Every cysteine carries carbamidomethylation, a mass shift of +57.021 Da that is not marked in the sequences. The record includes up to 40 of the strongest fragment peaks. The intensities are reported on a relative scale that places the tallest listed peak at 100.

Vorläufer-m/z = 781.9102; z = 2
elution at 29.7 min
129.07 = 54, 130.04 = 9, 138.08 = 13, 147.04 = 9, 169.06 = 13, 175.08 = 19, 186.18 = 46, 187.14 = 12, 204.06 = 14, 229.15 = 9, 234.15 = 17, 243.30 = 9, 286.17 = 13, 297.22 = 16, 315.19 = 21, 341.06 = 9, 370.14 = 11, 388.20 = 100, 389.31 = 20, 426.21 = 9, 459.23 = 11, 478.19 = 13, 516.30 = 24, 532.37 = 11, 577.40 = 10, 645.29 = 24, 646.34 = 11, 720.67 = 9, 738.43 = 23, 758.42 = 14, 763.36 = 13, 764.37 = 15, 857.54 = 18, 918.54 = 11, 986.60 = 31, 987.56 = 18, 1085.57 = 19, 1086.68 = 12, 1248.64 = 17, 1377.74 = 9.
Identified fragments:
y1-18: 129.07
y1: 147.04
b2-17: 169.06
b2: 186.18
y2: 234.15
b3-18: 297.22
b3: 315.19
y4-18: 370.14
y4: 388.20
y4 iso1: 389.31
y5: 459.23
b4: 478.19
y6: 516.30
b5: 577.40
y7: 645.29
y7 iso1: 646.34
y8: 758.42
y9: 857.54
b8: 918.54
y10: 986.60
y10 iso1: 987.56
y11: 1085.57
y11 iso1: 1086.68
y12: 1248.64
y13: 1377.74
Interpretation: GKEYVEVLEGAPGSK, 99%
Chemical formula: C69H111N17O24 | Monoisotopic mass: 1561.7988 Da | Bond coverage: 12 of 14 | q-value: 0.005 | Neutral mass: 1561.806 Da

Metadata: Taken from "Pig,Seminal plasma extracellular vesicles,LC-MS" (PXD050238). Sample: Sus scrofa domesticus. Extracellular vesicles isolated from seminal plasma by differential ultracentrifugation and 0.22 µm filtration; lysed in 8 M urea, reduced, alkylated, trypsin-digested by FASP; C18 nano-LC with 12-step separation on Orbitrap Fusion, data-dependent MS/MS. Sample conditions: strain: Yorkshire; material: seminal plasma extracellular vesicles; extract: ultracentrifugation-isolated vesicles, urea lysis, FASP trypsin digest. Proteins were subjected to digestion with trypsin. Fragment spectra were generated by HCD and measured on Orbitrap Fusion. Fragment masses are of low resolution, good to about 0.5 m/z.